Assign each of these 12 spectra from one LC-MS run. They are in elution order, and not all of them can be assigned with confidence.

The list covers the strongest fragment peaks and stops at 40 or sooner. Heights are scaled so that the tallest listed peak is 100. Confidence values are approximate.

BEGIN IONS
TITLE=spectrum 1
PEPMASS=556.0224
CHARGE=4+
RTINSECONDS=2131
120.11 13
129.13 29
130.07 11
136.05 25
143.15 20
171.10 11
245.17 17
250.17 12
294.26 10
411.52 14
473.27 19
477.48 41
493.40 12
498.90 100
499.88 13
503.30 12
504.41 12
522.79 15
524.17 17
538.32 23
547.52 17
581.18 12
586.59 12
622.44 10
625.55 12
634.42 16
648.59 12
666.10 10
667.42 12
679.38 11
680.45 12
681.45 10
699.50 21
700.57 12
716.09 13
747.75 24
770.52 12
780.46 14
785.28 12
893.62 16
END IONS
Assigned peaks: [(473.27, "y5"), (586.59, "y6"), (699.50, "y7"), (770.52, "y8"), (785.28, "y15++"), (498.90, "b9++"), (547.52, "b10++"), (538.32, "b10-H2O++"), (250.17, "a2"), (136.05, "Imm-Y"), (700.57, "y7 isotope")]
Likeliest peptide: NYDDGSTDKPYGHALIAGVAR via the M+1 peak
Probability correct: 0.90
Other candidates: none found
Explained intensity: 38%
Observed mass: 2220.060 Da (M+1 peak)

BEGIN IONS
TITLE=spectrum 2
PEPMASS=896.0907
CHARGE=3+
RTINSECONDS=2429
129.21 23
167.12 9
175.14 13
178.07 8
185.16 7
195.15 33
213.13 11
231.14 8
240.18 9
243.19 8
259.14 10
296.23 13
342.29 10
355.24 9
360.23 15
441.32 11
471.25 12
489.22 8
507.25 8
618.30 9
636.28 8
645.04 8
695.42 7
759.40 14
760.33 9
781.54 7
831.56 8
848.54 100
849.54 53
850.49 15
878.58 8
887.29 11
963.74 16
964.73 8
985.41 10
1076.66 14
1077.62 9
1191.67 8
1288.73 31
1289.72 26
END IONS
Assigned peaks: [(175.14, "y1"), (848.54, "y7"), (1076.66, "y9"), (1191.67, "y10"), (1288.73, "y11"), (645.04, "y11++"), (195.15, "b2"), (296.23, "b3"), (759.40, "b7"), (985.41, "b9"), (831.56, "y7-NH3"), (167.12, "a2"), (355.24, "a4"), (963.74, "y8 or y17++"), (760.33, "b7 isotope"), (849.54, "y7 isotope"), (1077.62, "y9 isotope"), (1289.72, "y11 isotope")]
Likeliest peptide: GHTSDM[+15.9949]NPEKVNAPDLDPSNVYIR via the M+1 peak
Probability correct: 0.90
Other candidates: none found
Explained intensity: 63%
Observed mass: 2685.250 Da (M+1 peak)

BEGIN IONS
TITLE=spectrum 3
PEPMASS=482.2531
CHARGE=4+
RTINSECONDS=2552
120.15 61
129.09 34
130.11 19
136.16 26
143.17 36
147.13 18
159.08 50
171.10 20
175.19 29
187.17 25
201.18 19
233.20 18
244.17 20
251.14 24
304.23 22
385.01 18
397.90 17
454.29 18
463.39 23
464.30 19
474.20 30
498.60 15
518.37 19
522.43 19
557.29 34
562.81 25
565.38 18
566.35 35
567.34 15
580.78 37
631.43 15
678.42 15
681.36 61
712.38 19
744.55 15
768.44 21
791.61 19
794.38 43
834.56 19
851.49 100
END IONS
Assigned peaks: [(175.19, "y1"), (518.37, "y4"), (631.43, "y5"), (744.55, "y6"), (498.60, "y8++"), (562.81, "y9++"), (791.61, "y13++"), (557.29, "y14+++"), (580.78, "y15+++"), (187.17, "b2"), (159.08, "a2")]
Likeliest peptide: DAASDETLKGH[+57.0215]LLTELR
Probability correct: 0.60
Other candidates: [+57.0215]-DAASDETLKGHLLTELR 0.10; other 0.30
These differ only in where the modification sits.
Observed mass: 1924.983 Da

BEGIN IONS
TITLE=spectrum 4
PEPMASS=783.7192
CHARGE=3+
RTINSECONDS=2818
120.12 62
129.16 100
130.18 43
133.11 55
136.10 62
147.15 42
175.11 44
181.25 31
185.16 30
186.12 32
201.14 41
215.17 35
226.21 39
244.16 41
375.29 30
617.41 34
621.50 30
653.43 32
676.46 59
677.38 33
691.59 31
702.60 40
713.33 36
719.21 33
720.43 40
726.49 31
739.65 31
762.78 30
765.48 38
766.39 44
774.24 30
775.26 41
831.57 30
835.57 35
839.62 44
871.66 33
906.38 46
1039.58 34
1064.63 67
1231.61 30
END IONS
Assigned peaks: [(147.15, "y1"), (621.50, "y11++"), (185.16, "b2"), (831.57, "b8"), (775.26, "b14++"), (129.16, "y1-H2O"), (244.16, "a3"), (120.12, "Imm-F")]
Likeliest peptide: AISELDDSEFM[+15.9949]GTHLQVQLAK via the M+1 peak
Probability correct: 0.40
Other candidates: other 0.60
Observed mass: 2348.136 Da (M+1 peak)

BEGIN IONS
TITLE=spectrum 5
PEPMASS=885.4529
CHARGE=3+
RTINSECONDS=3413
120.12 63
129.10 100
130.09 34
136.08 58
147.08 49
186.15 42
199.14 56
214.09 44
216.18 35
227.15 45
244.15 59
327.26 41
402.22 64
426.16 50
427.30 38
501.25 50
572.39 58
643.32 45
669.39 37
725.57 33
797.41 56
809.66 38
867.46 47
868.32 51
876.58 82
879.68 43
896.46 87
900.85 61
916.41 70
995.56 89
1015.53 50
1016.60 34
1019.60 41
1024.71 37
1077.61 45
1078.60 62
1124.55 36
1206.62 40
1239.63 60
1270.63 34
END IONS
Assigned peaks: [(147.08, "y1"), (1077.61, "y10"), (1206.62, "y11"), (501.25, "y13+++"), (900.85, "y16++"), (1078.60, "y19++"), (186.15, "b2"), (214.09, "b4++"), (1024.71, "b10"), (129.10, "y1-H2O"), (120.12, "Imm-F")]
Likeliest peptide: GKQLADQLGLEFFETSAKDNTNVK via the M+1 peak
Probability correct: 0.90
Other candidates: none found
Explained intensity: 29%
Observed mass: 2653.337 Da (M+1 peak)

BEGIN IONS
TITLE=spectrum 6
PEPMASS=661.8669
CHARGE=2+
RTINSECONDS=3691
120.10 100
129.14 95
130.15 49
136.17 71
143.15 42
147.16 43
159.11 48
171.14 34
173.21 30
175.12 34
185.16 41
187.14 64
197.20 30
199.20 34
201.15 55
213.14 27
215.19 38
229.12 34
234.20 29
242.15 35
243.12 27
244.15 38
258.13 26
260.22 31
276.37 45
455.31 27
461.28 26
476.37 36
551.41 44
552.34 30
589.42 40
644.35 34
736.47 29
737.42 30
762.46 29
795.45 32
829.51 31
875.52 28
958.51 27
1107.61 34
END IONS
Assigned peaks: [(147.16, "y1"), (260.22, "y2"), (476.37, "y4"), (589.42, "y5"), (736.47, "y6"), (1107.61, "y9"), (215.19, "b2"), (129.14, "y1-H2O"), (242.15, "y2-H2O"), (197.20, "b2-H2O"), (455.31, "b4-H2O"), (187.14, "a2"), (120.10, "Imm-F")]
Likeliest peptide: LTEELFLSELK via the M+1 peak
Probability correct: 0.99
Other candidates: none found
Explained intensity: 38%
Observed mass: 1321.719 Da (M+1 peak)

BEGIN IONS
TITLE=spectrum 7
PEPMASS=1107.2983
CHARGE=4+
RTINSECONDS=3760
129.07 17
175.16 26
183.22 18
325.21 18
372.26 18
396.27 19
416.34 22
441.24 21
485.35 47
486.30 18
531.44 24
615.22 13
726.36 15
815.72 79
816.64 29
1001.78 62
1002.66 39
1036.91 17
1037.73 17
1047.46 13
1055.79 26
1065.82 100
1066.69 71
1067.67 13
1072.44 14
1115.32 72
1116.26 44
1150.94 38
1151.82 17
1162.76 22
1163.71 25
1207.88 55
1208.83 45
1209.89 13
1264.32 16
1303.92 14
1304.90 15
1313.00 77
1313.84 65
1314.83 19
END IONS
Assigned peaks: [(175.16, "y1"), (726.36, "y12++"), (1304.90, "y23++"), (372.26, "b3"), (615.22, "b11++"), (1072.44, "b20++"), (1207.88, "b23++")]
Likeliest peptide: EELVNGERGNMFLSGLALVNSPSEEMIGHVLNLC[+57.0215]EARPSR via the M+1 peak
Probability correct: 0.70
Other candidates: other 0.30
Observed mass: 4425.164 Da (M+1 peak)

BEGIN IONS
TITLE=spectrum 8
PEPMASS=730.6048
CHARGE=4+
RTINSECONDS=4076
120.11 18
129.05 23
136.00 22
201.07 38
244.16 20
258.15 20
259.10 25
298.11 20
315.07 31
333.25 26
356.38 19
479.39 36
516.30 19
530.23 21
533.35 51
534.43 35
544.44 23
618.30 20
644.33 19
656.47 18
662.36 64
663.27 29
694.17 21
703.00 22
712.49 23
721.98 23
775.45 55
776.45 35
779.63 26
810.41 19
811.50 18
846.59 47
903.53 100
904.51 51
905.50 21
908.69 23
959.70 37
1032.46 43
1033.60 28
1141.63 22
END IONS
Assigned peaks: [(333.25, "y3"), (533.35, "y5"), (662.36, "y6"), (775.45, "y7"), (846.59, "y8"), (903.53, "y9"), (1032.46, "y10"), (136.00, "b2++"), (530.23, "b4"), (779.63, "b13++"), (908.69, "b15++"), (516.30, "y5-NH3"), (644.33, "y6-H2O"), (721.98, "y14-H2O++"), (1141.63, "b9-NH3"), (663.27, "y6 isotope"), (776.45, "y7 isotope"), (904.51, "y9 isotope"), (1033.60, "y10 isotope")]
Likeliest peptide: RLEMEKEELQTAVEEAEGALEAEEGK via the M+1 peak
Probability correct: 0.99
Other candidates: none found
Explained intensity: 58%
Observed mass: 2918.390 Da (M+1 peak)

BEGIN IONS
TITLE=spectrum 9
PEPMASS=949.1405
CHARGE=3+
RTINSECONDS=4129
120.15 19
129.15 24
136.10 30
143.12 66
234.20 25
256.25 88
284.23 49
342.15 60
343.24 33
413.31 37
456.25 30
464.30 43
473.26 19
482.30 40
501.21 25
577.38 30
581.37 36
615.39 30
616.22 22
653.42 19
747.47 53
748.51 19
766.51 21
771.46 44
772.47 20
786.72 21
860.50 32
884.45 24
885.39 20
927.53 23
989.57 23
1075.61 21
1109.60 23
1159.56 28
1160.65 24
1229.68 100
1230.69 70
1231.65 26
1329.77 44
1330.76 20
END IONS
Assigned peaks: [(234.20, "y2"), (464.30, "y4"), (577.38, "y5"), (747.47, "y7"), (860.50, "y8"), (1075.61, "y10"), (1229.68, "y12"), (615.39, "y12++"), (284.23, "b2"), (413.31, "b3"), (771.46, "b7"), (884.45, "b8"), (129.15, "y1-H2O"), (482.30, "b4-H2O"), (143.12, "a1"), (256.25, "a2"), (581.37, "b5-H2O or b10++"), (136.10, "Imm-Y"), (748.51, "y7 isotope"), (772.47, "b7 isotope"), (1230.69, "y12 isotope")]
Likeliest peptide: [+57.0215]-LLESVGDLYNNPEDPGSQLGLITESK
Probability correct: 0.40
Other candidates: other 0.60
Observed mass: 2844.400 Da

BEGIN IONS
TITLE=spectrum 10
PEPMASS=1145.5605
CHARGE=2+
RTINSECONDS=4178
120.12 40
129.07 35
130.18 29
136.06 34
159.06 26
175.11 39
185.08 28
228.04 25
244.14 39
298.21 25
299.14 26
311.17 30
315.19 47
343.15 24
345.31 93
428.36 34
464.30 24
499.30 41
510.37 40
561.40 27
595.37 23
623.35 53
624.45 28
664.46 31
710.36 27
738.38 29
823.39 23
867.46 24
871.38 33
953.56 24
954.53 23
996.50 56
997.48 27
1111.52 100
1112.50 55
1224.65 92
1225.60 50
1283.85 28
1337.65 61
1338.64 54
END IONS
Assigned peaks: [(175.11, "y1"), (345.31, "y3"), (623.35, "y5"), (738.38, "y6"), (867.46, "y7"), (996.50, "y8"), (1111.52, "y9"), (1224.65, "y10"), (1337.65, "y11"), (185.08, "b2"), (299.14, "b3"), (428.36, "b4"), (499.30, "b5"), (953.56, "b9"), (595.37, "b6-NH3"), (823.39, "b8-NH3"), (136.06, "Imm-Y"), (624.45, "y5 isotope"), (997.48, "y8 isotope"), (1112.50, "y9 isotope"), (1225.60, "y10 isotope"), (1338.64, "y11 isotope")]
Likeliest peptide: AINEALNNLLIDEEDYN[+0.9840]GLR
Probability correct: 0.98
Other candidates: none found
Explained intensity: 64%
Observed mass: 2289.106 Da

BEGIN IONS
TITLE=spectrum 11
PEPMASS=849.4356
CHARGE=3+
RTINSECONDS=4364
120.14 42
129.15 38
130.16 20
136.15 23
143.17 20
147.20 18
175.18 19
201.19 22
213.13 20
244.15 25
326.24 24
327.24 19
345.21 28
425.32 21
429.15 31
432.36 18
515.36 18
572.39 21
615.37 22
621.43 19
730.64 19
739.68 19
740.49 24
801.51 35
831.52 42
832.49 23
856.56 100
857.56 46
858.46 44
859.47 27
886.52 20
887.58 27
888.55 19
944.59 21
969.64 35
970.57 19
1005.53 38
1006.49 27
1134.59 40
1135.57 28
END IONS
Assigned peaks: [(147.20, "y1"), (432.36, "y4"), (856.56, "y8"), (969.64, "y9"), (615.37, "b5"), (801.51, "b6"), (1005.53, "b8"), (1134.59, "b9"), (129.15, "y1-H2O"), (201.19, "y2-NH3"), (143.17, "a1"), (120.14, "Imm-F"), (136.15, "Imm-Y"), (857.56, "y8 isotope"), (970.57, "y9 isotope"), (1006.49, "b8 isotope"), (1135.57, "b9 isotope")]
Likeliest peptide: [+57.0215]-LGSHYWGFETQDVIPDIVTLAK
Probability correct: 0.35
Other candidates: other 0.65
Observed mass: 2545.285 Da

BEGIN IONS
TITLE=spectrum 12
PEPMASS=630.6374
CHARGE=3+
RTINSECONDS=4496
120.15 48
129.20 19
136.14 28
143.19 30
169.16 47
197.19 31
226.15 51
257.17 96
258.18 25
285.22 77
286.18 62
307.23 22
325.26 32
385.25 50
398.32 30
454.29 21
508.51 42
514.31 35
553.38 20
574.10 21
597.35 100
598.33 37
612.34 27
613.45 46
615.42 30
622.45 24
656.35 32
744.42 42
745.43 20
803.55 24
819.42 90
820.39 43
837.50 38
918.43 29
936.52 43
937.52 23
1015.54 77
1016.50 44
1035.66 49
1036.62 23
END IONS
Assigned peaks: [(307.23, "y2"), (454.29, "y3"), (285.22, "y4++"), (656.35, "y5"), (819.42, "y6"), (918.43, "y7"), (1015.54, "y8"), (508.51, "y8++"), (385.25, "b3"), (514.31, "b4"), (615.42, "b5"), (129.20, "y1-H2O"), (597.35, "b5-H2O"), (143.19, "a1"), (744.42, "b6-H2O or y12-H2O++"), (120.15, "Imm-F"), (136.14, "Imm-Y"), (598.33, "b5-H2O isotope"), (820.39, "y6 isotope"), (1016.50, "y8 isotope")]
Likeliest peptide: [+57.0215]-IDVETFLPVYSDFC[+57.0215]K
Probability correct: 0.70
Other candidates: other 0.30
Observed mass: 1888.890 Da

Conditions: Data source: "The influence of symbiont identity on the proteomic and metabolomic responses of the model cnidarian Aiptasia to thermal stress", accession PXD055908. Sample: Exaiptasia diaphana. The sample: material: host tissue fraction (symbionts removed). Peptides were produced with trypsin as the protease. Fragmentation: HCD; instrument: Orbitrap Fusion Lumos. Fragment tolerance: 0.5 m/z.